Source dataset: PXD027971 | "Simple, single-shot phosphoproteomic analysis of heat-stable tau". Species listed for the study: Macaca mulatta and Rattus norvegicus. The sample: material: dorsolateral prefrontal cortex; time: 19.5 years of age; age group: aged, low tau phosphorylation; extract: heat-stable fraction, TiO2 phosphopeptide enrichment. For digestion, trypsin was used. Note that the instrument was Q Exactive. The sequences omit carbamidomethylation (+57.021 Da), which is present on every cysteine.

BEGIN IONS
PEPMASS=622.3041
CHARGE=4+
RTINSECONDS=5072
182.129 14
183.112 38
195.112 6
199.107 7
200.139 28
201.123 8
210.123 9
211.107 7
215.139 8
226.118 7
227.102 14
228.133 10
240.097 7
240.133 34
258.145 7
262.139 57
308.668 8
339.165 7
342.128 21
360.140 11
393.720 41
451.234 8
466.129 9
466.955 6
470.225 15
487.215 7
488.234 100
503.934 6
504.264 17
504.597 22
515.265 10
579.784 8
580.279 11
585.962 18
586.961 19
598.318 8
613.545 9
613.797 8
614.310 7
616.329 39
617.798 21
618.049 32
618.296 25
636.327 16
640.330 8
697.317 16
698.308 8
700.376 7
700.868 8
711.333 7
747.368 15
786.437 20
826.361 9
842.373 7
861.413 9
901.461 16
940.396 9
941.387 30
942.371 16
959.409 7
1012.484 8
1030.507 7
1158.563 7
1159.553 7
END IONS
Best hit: QVEKN(+0.98)DEDQKIEQDGIKPEDK (prob. 60%); alternatively QVEKNDEDQKIEQDGIKPEDK at M+1 (prob. 25%); alternatively QVEKNDEDQ(+0.98)KIEQDGIKPEDK (prob. 5%)
Source protein: Neuromodulin (GAP43, H9EVC8)
Position in protein: 10-30
Organism: Macaca mulatta
Measured neutral mass: 2485.187 Da
Assigned peaks, taking the likeliest candidate:
262.14  y2
488.23  y4
616.33  y5
308.67  y5++
786.44  y7
393.72  y7++
901.46  y8
451.23  y8++
515.27  y9++
1158.56  y10
579.78  y10++
636.33  y11++
700.38  y12++
228.13  b2
470.23  y4-H2O
598.32  y5-H2O
1012.48  y9-NH3
210.12  b2-H2O
211.11  b2-NH3
339.17  b3-H2O
697.32  b6-H2O
826.36  b7-H2O
941.39  b8-H2O
942.37  b8-NH3
842.37  b14-NH3++
200.14  a2
617.80  parent-H2O++++
618.05  parent-NH3++++
199.11  int(PE-CO)
227.10  int(PE)
240.13  int(EK-H2O)
258.15  int(EK)
342.13  int(PED)
618.30  parent-NH3++++ iso1